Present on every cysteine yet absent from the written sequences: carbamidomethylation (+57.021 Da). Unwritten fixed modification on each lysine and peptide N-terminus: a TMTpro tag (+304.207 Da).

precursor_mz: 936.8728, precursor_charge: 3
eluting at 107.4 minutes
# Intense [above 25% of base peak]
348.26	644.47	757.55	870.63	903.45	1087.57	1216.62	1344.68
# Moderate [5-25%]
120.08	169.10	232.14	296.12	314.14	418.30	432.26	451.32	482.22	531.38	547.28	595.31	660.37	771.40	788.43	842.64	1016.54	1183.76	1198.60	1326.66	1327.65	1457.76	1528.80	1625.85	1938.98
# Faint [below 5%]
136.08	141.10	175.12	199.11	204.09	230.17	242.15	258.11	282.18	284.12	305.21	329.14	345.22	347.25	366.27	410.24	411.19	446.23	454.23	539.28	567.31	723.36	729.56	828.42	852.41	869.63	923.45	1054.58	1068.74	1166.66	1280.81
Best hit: LLLLIPTDPAIQEALDQLDSLGR, probability 99%
PTMs: only the fixed ones
Calculated monoisotopic mass: 2807.5969 Da
Precursor error: -0.1 ppm
Matched intensity: 88%
Bonds covered: 21 of 22
Measured neutral mass: 2807.597 Da
Stretches of unproven order: P6-T7
Explained peaks:
- b4+, 757.55
- b5+, 870.63
- b3+, 644.47
- y10+, 1087.57
- y12+, 1344.68
- y11+, 1216.62
- y8+, 903.45
- y15+, 1625.85
- y9+, 1016.54
- y7+, 788.43
- b2+, 531.38
- y4+, 432.26
- internal PTD, 314.14
- internal PTDPA, 482.22
- y12-NH3+, 1327.65
- b8+, 1183.76
- b1+, 418.30
- internal PTD-H2O, 296.12
- internal PA, 169.10
- y13+, 1457.76
- y5+, 547.28
- y2+, 232.14
- y6+, 660.37
- internal PTDPAI, 595.31
- y18+, 1938.98
- y12-H2O+, 1326.66
- a5+, 842.64
- y14+, 1528.80
- y11-H2O+, 1198.60
- y7-NH3+, 771.40
- internal PAI, 282.18
- internal DPA, 284.12
- a4+, 729.56
- y1+, 175.12
- internal PAIQ, 410.24
- internal QE, 258.11
- internal IQ, 242.15
- internal PAIQE, 539.28
- b9+, 1280.81
- internal PA-CO, 141.10
- y3+, 345.22
- cleaved tag, 305.21
- internal PT, 199.11
- internal QEA, 329.14
- b7+, 1068.74
- internal PTDP, 411.19

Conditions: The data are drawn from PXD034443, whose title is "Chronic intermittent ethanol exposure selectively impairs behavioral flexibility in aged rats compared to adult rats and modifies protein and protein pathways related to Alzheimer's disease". The sample was prepared from Rattus norvegicus. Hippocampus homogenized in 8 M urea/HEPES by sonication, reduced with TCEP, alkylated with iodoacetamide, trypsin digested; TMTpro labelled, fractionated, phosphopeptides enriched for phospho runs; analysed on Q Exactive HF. Sample details: material: hippocampus; time: aged (70 weeks old at start); tmt mix: ethanol gavage and water gavage rats; fraction: 16. Proteolysis: trypsin. Acquired on Q Exactive HF.